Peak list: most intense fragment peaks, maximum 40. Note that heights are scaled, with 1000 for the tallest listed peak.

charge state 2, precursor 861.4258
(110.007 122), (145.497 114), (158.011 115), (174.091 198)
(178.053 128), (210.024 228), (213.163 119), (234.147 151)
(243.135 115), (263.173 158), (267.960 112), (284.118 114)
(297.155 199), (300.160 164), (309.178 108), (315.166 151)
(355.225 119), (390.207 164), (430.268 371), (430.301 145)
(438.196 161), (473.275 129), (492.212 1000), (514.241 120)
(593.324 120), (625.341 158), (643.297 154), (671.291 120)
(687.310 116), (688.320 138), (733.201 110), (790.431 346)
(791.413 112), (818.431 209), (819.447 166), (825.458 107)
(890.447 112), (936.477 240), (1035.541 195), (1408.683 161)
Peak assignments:
  234.147 y2
  430.268 y4
  593.324 y5
  936.477 y9
  1035.541 y10
  315.166 b3
  687.310 b6
  297.155 b3-H2O
Possible identities: {"NSIEGWVASANYPVSK": "90%"}
Modified residues: none | Chemical formula: C77H116N20O25 | Bond coverage: 6 of 15 | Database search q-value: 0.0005 | Observed mass: 1720.837 Da

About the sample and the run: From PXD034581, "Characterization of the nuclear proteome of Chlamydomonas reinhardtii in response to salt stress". Species sampled: Chlamydomonas reinhardtii. Nuclei isolated and nuclear proteins extracted (CelLytic PN kit); DTT reduction, iodoacetamide alkylation, trypsin digestion, C18 STAGE-tip desalting; nanoLC (Acquity, BEH130 C18, 85 min gradient) with CaptiveSpray on a Q-TOF maXis 3G, LC-MS/MS. Experimental condition: strain: CC-503 cw92 mt+; material: cells; extract: nuclear proteins; medium: TAP medium; time: 24 h. The proteins had been digested by trypsin. MS used: maXis.